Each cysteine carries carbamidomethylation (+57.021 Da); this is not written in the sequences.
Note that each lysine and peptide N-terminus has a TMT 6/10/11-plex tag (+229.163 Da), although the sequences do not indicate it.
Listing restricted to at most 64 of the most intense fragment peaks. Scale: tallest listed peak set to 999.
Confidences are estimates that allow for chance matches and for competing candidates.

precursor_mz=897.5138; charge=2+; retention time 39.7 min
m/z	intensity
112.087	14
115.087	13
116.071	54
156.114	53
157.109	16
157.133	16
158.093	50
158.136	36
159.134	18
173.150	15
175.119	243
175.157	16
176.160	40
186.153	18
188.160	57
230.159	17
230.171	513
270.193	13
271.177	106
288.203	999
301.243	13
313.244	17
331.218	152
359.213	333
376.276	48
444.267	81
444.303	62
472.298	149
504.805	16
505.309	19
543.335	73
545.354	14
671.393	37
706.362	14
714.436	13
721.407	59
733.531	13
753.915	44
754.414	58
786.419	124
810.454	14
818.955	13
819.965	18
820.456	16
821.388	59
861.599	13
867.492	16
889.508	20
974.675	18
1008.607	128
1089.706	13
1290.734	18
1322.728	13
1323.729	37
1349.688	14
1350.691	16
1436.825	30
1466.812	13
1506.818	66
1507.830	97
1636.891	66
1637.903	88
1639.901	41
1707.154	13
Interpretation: EIAQDFKTDLR [99%]
PTMs: only the fixed ones
Chemical formula: C74[13C]8H134N18[15N]2O24
Precursor error: +2.3 ppm
Share of listed intensity explained: 76%
Bond coverage: 7 of 10
Observed mass: 1793.013 Da
Peak labels:
112.087,imm. R-NH3
157.109,y1-H2O
158.093,y1-NH3
175.119,y1
230.171,whole tag
270.193,y2-H2O
271.177,y2-NH3
288.203,y2
331.218,a1
359.213,b1
444.303,a2
472.298,b2
504.805,y6++
505.309,y6++ iso1
543.335,b3
671.393,b4
721.407,int(DFKT)
753.915,b9++
754.414,b9++ iso1
786.419,b5
810.454,b10++
1008.607,y6
1322.728,y9
1506.818,b9
1507.830,b9 iso1

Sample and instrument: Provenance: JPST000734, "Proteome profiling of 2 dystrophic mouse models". The sample originates from Mus musculus. The proteins had been digested by trypsin. The fragmentation method was HCD, and the measurements were made on Q Exactive.